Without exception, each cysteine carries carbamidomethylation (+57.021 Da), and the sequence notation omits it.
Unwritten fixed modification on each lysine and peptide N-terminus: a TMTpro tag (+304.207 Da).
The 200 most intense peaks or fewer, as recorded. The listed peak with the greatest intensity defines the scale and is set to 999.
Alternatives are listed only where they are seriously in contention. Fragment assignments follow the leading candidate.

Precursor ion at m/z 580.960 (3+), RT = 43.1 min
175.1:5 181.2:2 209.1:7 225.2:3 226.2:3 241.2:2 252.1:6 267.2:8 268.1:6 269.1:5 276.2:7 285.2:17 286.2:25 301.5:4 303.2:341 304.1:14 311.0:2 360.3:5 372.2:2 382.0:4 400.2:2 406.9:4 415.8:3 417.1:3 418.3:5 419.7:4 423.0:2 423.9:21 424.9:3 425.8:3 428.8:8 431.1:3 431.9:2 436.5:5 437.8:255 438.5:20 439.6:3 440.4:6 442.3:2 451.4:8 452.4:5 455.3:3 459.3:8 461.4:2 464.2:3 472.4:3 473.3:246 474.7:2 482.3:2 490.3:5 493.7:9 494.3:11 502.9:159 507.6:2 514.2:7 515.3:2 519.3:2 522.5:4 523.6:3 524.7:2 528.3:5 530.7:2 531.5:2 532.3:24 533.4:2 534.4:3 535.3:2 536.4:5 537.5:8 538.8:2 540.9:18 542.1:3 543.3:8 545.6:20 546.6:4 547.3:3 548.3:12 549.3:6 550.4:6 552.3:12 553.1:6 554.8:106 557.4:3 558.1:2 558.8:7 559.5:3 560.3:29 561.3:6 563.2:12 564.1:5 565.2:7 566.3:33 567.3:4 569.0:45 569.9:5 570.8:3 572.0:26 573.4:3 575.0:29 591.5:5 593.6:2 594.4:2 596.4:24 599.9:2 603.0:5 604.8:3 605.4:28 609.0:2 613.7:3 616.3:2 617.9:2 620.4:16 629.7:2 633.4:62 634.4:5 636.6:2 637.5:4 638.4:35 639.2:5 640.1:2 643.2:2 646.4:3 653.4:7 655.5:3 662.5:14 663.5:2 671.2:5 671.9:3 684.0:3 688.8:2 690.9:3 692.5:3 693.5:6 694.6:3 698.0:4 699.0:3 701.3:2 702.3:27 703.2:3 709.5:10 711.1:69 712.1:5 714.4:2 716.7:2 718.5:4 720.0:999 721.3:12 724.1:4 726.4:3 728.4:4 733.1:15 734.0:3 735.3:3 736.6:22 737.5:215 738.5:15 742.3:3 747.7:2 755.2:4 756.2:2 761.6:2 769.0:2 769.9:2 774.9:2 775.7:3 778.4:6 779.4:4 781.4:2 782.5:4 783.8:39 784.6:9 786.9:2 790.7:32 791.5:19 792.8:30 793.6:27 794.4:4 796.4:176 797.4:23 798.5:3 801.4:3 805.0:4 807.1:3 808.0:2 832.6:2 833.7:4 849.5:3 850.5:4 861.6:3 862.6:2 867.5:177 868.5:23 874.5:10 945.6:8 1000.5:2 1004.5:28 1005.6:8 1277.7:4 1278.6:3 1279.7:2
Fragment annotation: {"286.2": "y(2)-NH3", "303.2": "y(2)", "437.8": "b(5)++", "473.3": "b(6)++", "502.9": "y(8)++", "532.3": "y(4)", "533.4": "y(4) M+1", "554.8": "b(7)++", "575.0": "precursor-H2O+++", "596.4": "b(8)-H2O++", "605.4": "b(8)++", "633.4": "y(5)", "634.4": "y(5) M+1", "638.4": "b(3)", "711.1": "b(10)-H2O++", "720.0": "b(10)++", "737.5": "b(4)", "738.5": "b(4) M+1", "783.8": "b(11)++", "796.4": "y(6)", "797.4": "y(6) M+1", "867.5": "y(7)", "868.5": "y(7) M+1", "1004.5": "y(8)", "1005.6": "y(8) M+1"}
Likeliest peptide: MTTVHAYTNDQR 0.99
Mods: only the fixed ones; Elemental formula: C67[13C]7H118N20[15N]2O24S; Calculated mass: 1739.8586 Da; Matched intensity: 74%; Protein: Type I glyceraldehyde-3-phosphate dehydrogenase (gap, A0A5P2B7R0); Residues: 176-187; Cleavage: one end was not made by the enzyme

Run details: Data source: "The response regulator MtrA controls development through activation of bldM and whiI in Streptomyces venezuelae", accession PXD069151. Sample organism: Streptomyces venezuelae. The sample: strain: NRRL B-65442; material: mycelium from agar colonies; time: 5 days; mixed channels: wild type and mtrA deletion, each on MYM agar and R2YE agar; genome: NZ_CP018074.1. The proteins underwent trypsin digestion. Tandem mass spectra were obtained on Orbitrap Eclipse by means of CID fragmentation. The fragment scans are low resolution (about ±0.5 m/z).